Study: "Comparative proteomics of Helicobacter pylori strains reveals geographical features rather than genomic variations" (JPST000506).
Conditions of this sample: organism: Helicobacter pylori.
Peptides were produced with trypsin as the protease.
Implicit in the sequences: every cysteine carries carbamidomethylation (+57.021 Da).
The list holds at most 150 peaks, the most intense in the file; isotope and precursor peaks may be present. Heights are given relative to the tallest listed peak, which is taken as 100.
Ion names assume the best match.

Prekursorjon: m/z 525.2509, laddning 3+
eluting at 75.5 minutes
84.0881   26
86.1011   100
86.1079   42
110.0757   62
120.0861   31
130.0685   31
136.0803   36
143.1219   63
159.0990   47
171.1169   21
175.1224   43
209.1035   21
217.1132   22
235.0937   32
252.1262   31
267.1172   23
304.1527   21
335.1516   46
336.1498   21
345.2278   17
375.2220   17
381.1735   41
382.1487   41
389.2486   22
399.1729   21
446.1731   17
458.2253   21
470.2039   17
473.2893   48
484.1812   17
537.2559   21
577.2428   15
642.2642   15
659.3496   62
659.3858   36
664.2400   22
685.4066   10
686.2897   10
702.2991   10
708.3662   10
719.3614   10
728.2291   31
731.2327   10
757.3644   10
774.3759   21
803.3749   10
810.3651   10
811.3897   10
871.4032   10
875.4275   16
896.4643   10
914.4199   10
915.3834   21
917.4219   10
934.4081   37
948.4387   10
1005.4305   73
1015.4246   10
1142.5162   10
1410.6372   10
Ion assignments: 175.1224 y1, 345.2278 y3, 473.2893 y4, 659.3496 y5, 774.3759 y6, 934.4081 y7, 1005.4305 y8, 1142.5162 y9, 702.2991 y11++, 171.1169 b2, 915.3834 b8, 757.3644 y6-NH3, 917.4219 y7-NH3, 143.1219 a2, 399.1729 int FNH
Hits: {"GLFNHACDWQGLR": "99%"}
Formula: C69H100N22O19S | Calculated monoisotopic mass: 1572.7256 Da | Precursor error: +3.4 ppm | Explained intensity: 30% | Bond coverage: 9 of 12 | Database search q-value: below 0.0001 | Protein: Ribonucleoside-diphosphate reductase subunit alpha (nrdA, P55982) | Protein positions: 629-641 | Taxon: Helicobacter pylori | Observed mass: 1572.731 Da